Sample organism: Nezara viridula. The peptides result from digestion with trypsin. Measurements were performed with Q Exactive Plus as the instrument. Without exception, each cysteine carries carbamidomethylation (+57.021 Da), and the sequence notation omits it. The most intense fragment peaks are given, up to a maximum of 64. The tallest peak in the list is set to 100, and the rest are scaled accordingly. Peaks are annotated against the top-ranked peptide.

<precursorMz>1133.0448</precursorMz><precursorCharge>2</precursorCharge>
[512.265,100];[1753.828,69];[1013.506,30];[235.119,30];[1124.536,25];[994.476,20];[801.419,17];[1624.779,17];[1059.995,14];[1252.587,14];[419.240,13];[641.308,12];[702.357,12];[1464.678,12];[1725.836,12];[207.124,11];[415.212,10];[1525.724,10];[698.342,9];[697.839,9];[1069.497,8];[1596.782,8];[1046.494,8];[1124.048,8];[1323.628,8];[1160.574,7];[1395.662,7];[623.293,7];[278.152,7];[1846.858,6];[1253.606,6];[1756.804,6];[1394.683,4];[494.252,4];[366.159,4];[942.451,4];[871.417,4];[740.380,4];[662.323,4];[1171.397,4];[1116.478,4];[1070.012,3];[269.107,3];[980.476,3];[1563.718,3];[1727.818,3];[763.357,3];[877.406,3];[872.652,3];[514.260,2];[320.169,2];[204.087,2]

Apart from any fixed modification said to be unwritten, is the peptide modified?
No reportable modification.

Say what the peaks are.
y2 +MK: 278.15
y3 +H: 415.21
y4 +P: 512.27
y5 +E: 641.31
y6 +V: 740.38
y7 +M: 871.42
y8 +A: 942.45
y10 +FY: 1252.59
y12 +PD: 1464.68
y13 +V: 1563.72
y16 +PGE: 1846.86
b2 +RY: 320.17
b3 +V: 419.24
b6 +PGE: 702.36
b7 +V: 801.42
b9 +PD: 1013.51
b10 +F: 1160.57
b11 +Y: 1323.63
b11++: 662.32
b12 +A: 1394.68
b12++: 697.84
b13 +M: 1525.72
b13++: 763.36
b14 +V: 1624.78
b15 +E: 1753.83
b15++: 877.41
b17++ +PH: 994.48
b18++ +M: 1060.00
y4-H2O: 494.25
y5-H2O: 623.29
y18-NH3++: 1046.49
a14: 1596.78
a15: 1725.84
precursor-H2O++: 1124.05
precursor-NH3++: 1124.54
int(PH-CO): 207.12
int(PH): 235.12
int(HM): 269.11
int(PHM): 366.16
b12++ 13C: 698.34

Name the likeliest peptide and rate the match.
1. RYVPGEVPDFYAMVEPHMK (0.99)

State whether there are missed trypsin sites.
The number of missed sites is 1: after R1.

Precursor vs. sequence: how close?
The m/z should be 1133.0452 in theory, so the error is -0.3 ppm.

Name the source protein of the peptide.
Neuropeptide (NEZAVI_LOCUS15864, A0A9P0HV58), residues 19 to 37; it is shared, with other genes numbering 1.